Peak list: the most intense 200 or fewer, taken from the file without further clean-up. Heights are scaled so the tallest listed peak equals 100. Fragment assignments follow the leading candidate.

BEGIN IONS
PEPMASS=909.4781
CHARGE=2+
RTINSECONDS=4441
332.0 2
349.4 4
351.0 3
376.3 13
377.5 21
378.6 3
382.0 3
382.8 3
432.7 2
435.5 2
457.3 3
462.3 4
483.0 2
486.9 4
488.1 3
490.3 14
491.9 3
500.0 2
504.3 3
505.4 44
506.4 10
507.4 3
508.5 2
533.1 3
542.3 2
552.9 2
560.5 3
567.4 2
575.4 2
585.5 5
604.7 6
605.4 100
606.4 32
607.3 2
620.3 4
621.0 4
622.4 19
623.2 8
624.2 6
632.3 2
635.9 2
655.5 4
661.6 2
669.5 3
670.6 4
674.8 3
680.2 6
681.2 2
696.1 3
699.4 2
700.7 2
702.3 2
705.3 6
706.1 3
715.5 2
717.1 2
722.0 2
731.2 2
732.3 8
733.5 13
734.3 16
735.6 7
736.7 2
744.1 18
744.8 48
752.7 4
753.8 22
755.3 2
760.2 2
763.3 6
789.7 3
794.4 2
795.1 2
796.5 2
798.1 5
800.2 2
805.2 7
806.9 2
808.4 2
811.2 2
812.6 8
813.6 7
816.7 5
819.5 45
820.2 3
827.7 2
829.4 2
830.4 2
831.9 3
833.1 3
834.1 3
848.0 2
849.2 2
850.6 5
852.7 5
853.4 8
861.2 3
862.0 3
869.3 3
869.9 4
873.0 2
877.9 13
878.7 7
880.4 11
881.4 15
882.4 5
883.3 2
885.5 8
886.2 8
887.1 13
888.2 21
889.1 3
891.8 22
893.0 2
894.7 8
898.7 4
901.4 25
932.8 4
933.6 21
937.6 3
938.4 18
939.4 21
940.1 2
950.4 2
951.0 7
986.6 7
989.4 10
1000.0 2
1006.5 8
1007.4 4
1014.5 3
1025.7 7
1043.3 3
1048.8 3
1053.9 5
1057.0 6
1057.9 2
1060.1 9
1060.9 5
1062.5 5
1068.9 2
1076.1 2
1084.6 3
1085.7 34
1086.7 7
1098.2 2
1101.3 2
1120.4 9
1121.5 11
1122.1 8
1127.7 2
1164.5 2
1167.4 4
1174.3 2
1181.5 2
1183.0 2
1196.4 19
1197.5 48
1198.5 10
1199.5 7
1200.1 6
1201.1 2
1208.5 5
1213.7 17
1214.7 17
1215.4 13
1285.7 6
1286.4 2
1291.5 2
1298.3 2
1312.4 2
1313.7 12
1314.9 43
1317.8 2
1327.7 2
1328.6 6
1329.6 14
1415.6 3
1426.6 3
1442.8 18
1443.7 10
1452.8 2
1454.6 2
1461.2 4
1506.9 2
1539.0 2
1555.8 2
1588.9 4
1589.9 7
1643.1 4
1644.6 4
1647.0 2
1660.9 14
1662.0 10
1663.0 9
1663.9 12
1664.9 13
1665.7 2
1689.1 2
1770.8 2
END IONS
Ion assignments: 376.3 y(1) | 505.4 y(2) | 620.3 y(3) | 734.3 y(4) | 881.4 y(5) | 938.4 y(6) | 1085.7 y(7) | 1213.7 y(8) | 377.5 b(1) | 490.3 b(2) | 605.4 b(3) | 733.5 b(4) | 880.4 b(5) | 937.6 b(6) | 1084.6 b(7) | 1313.7 b(9) | 1442.8 b(10) | 715.5 b(4)-H2O | 349.4 a(1) | 378.6 b(1)+i | 506.4 y(2)+i | 606.4 b(3)+i | 882.4 y(5)+i | 1086.7 y(7)+i | 1443.7 b(10)+i
Likeliest peptide: [TMT6plex]-FIDQFGFNDEK[TMT6plex] (secure, 99%)
Monoisotopic mass: 1816.9401 Da; Mass error: +0.8 ppm; Share of listed intensity explained: 29%; Bond coverage: 10 of 10; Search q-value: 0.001; Precursor neutral mass: 1816.942 Da; Specificity: one end was not made by the enzyme; Order not fixed by the main ion series: none

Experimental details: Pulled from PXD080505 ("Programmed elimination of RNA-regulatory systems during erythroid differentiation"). Species listed for the study: Homo sapiens and Mus musculus. Sample conditions: material: sorted blood reticulocytes; method: TMT multiplexed, SPS-MS3 with FAIMS; fraction: BPRP fraction 09. Enzymatic digestion was performed using trypsin. The fragmentation method was CID. Fragment tolerance: 0.5 m/z.